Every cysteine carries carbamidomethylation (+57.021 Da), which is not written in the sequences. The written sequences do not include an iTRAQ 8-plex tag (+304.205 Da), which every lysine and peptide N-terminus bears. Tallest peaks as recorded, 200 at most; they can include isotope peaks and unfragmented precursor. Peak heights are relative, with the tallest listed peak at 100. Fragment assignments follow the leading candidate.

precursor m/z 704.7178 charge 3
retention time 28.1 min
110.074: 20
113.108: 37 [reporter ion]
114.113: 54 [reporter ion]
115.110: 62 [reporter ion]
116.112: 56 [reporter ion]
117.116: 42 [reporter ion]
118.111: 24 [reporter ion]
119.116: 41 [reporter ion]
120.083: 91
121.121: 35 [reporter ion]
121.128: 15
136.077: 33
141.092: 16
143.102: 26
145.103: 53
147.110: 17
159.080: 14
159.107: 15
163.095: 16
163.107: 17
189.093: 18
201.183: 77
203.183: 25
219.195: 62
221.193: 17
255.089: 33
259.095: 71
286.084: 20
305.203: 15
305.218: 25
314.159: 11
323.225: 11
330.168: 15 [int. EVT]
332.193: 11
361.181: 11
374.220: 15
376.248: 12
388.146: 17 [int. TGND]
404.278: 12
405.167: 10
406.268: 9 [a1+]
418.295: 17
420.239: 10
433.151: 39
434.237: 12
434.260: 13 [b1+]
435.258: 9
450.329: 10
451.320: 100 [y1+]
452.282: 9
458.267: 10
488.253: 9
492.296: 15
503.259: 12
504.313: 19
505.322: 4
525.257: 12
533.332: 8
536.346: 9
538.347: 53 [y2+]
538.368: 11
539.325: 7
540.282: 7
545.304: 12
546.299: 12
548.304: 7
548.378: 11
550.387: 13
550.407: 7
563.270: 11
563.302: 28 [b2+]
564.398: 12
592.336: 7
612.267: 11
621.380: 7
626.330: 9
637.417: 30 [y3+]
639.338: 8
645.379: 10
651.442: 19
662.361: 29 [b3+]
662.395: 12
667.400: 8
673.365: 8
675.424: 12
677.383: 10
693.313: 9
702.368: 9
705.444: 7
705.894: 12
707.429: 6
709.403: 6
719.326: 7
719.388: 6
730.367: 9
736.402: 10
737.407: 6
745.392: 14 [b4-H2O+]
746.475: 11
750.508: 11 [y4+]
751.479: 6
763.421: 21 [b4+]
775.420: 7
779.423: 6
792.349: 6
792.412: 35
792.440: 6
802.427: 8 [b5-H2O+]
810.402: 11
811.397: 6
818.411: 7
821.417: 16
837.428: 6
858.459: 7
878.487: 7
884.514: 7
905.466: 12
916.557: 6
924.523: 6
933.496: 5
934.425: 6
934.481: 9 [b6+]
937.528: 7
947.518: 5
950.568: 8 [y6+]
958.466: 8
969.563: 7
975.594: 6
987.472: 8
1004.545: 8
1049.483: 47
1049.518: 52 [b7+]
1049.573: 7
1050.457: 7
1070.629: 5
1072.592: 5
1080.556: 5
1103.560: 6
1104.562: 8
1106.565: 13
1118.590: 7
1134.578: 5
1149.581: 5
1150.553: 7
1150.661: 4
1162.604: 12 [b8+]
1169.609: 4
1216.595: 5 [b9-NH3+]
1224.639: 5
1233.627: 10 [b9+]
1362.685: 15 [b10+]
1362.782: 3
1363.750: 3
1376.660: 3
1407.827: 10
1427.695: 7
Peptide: EEVTGNDIAEIVSK, 99%
Chemical formula: C77[13C]14H154N22[15N]2O32 | Monoisotopic mass: 2111.1571 Da

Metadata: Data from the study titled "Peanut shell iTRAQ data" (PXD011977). Organism(s): Arachis hypogaea. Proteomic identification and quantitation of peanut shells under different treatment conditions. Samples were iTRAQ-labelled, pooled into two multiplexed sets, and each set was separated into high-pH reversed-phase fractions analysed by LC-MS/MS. The sample: run type: fraction series; material: shell; extract: high-pH reversed-phase peptide fraction; itraq channels: mixed treatment conditions. The protease used was trypsin. The instrument used was TripleTOF 5600.